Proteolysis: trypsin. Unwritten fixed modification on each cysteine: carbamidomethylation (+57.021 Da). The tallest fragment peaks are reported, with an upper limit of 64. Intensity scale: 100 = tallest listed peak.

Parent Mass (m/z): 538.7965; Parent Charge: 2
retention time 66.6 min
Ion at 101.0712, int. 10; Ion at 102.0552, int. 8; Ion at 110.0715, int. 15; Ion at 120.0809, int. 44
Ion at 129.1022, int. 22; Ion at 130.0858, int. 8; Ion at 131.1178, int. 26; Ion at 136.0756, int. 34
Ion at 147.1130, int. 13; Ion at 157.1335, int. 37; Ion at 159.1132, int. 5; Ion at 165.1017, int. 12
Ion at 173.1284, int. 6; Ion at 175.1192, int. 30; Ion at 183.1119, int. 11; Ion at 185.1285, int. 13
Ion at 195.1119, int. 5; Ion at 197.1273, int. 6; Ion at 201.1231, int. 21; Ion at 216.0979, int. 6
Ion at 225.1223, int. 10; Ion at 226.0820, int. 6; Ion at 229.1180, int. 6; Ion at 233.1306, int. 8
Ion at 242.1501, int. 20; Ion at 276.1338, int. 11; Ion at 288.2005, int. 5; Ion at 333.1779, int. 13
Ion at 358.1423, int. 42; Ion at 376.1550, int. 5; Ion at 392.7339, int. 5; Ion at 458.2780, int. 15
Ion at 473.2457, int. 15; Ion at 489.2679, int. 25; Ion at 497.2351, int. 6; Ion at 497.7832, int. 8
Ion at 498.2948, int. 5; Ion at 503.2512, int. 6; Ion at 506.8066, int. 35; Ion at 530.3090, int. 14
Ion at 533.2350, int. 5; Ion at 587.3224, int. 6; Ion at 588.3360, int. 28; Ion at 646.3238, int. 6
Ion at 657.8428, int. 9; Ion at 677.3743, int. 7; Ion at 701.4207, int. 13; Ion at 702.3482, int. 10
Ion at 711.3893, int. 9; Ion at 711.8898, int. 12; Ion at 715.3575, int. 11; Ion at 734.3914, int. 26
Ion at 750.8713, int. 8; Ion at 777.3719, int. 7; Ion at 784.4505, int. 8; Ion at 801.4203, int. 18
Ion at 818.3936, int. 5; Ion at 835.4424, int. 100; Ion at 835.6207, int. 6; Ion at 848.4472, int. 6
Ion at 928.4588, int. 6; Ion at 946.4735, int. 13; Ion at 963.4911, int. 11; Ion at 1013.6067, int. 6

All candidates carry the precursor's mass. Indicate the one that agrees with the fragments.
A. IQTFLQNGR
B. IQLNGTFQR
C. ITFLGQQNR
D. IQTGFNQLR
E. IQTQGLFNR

Option: D; peptide: IQTGFNQLR. Ion matches (b and y): 6 for A, 4 for B, 2 for C, 8 for D and 5 for E.

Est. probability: 0.99
Fragment ions: 835.4424 is y7+, 120.0809 is immonium F, 175.1192 is y1+, 734.3914 is y6+, 242.1501 is b2+, 473.2457 is y8-H2O++, 530.3090 is y4+, 946.4735 is y8-NH3+, 963.4911 is y8+, 101.0712 is immonium Q, 225.1223 is b2-NH3+, 677.3743 is y5+, 288.2005 is y2+